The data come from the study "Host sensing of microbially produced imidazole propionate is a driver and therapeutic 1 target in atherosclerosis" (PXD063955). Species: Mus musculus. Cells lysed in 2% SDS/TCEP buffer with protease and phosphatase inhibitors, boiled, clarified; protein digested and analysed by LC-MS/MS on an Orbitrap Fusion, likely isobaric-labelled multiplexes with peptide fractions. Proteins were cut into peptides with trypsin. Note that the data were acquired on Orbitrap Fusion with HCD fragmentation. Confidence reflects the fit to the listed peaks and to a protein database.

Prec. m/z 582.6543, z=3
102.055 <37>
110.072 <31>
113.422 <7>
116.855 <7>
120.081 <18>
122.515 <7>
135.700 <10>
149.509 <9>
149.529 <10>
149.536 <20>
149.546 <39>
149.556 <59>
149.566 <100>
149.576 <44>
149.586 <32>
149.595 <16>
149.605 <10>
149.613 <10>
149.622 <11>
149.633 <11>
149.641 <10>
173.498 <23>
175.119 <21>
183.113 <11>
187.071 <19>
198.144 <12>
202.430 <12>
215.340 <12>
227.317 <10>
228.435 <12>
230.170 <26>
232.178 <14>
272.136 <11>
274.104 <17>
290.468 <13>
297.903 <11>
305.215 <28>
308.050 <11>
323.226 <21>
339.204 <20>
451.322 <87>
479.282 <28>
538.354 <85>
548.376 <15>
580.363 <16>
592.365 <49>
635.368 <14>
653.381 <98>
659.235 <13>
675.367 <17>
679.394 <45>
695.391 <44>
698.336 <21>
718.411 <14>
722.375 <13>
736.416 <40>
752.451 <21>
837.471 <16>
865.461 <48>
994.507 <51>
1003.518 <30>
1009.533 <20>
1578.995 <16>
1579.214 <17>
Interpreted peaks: 653.381 = y3, 451.322 = y1, 538.354 = y2, 994.507 = b7, 592.365 = b3, 865.461 = b6, 679.394 = b4, 736.416 = b5, 102.055 = immonium E, 305.215 = tag ion, 479.282 = b2, 752.451 = y4, 274.104 = int SGE, 837.471 = a6, 635.368 = y3-H2O, 718.411 = b5-H2O
Candidate: [+304.2071]-SSLSGEEVDSK[+304.2071] [99%]
PTMs: a TMTpro tag on the N-terminus and a TMTpro tag on K11
Formula: C61[13C]14H126N14[15N]4O28
Monoisotopic mass: 1744.9340 Da
Precursor mass error: +4.0 ppm
Matched intensity: 42%
Cleavages seen: 9 of 10
Species: Mus musculus
Measured neutral mass: 1744.941 Da